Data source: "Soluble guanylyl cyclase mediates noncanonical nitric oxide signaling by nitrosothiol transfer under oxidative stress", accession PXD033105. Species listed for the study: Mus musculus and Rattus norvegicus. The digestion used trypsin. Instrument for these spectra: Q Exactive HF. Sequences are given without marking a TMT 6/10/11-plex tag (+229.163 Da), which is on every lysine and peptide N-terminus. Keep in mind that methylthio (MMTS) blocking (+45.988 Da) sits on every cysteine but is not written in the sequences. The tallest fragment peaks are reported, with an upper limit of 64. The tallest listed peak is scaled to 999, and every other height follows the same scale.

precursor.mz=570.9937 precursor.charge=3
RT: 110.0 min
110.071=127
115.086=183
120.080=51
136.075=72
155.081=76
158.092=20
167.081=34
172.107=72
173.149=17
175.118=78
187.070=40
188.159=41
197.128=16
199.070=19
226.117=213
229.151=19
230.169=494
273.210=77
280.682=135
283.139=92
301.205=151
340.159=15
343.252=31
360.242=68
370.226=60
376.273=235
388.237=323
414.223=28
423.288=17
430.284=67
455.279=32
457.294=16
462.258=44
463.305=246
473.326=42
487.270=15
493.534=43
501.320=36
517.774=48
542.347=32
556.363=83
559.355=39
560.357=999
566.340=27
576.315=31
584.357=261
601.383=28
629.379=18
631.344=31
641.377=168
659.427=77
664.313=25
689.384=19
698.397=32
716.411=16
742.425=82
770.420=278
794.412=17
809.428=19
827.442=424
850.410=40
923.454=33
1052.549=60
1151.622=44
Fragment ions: 155.081 (internal-GP) | 187.070 (internal-GE) | 197.128 (internal-PV) | 226.117 (internal-PQ) | 230.169 (tag ion) | 273.210 (a1) | 280.682 (y3^2) | 283.139 (internal-GPQ) | 301.205 (b1) | 360.242 (a2) | 370.226 (b2-H2O) | 376.273 (y1) | 388.237 (b2) | 457.294 (a3) | 463.305 (y2) | 542.347 (y3-H2O) | 556.363 (a4) | 560.357 (y3) | 584.357 (b4) | 641.377 (b5) | 659.427 (y4) | 742.425 (a6) | 770.420 (b6) | 809.428 (b7-H2O) | 827.442 (b7) | 1052.549 (b9) | 1151.622 (b10)
Suggested sequence: ASPVGEGPQVPSK
Confidence: confident, 99%
Theoretical neutral mass: 1709.9718 Da | Mass error: -7.3 ppm | Cleavages seen: 10 of 12 | Protein's organism: Rattus norvegicus | Precursor neutral mass: 1709.959 Da | Order taken from the database: P3-V4, P8-Q9